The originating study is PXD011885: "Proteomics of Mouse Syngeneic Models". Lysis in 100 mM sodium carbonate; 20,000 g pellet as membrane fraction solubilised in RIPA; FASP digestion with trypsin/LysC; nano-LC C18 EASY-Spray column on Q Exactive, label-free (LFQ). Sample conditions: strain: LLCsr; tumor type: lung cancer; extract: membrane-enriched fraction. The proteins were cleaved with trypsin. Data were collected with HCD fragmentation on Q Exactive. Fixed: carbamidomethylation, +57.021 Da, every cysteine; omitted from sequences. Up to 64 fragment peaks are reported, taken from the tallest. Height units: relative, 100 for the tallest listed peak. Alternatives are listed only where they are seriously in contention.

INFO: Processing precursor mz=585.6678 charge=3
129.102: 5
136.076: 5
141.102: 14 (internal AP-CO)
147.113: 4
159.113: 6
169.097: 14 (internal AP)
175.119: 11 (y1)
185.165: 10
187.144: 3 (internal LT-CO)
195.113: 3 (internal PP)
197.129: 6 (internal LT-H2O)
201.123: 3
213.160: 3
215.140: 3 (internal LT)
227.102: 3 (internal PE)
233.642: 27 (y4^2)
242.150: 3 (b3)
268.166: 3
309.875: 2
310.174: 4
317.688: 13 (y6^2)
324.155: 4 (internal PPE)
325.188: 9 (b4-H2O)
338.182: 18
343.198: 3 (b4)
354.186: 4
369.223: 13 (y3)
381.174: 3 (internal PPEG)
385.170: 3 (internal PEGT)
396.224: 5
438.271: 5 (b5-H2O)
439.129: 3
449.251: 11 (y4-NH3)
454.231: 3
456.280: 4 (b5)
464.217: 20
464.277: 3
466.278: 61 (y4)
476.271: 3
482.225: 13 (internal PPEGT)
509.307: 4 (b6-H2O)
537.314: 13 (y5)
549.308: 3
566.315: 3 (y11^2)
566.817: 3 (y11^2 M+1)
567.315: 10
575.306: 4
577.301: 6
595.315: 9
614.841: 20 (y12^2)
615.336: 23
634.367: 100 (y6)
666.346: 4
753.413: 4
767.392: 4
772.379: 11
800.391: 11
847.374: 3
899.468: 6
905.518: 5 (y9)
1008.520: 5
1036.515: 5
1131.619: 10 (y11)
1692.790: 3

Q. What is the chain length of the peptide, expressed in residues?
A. The peptide has 18 residues.

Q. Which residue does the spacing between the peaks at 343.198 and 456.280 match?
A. The peaks are 113.082 apart, matching leucine or isoleucine (L/I) with residue mass 113.084.

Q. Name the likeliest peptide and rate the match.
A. AGLTLAPPEGTLPAPPPR, 99%

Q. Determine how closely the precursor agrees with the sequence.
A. Taking 585.6648 as the calculated m/z, the error equals +5.1 ppm.

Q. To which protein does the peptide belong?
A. V-type proton ATPase subunit a (Tcirg1, Q91W06), residues 75 to 92.

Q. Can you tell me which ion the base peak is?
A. Ion: y6. m/z: 634.367. Corresponds to the last 6 residues (PAPPPR), charge 1+.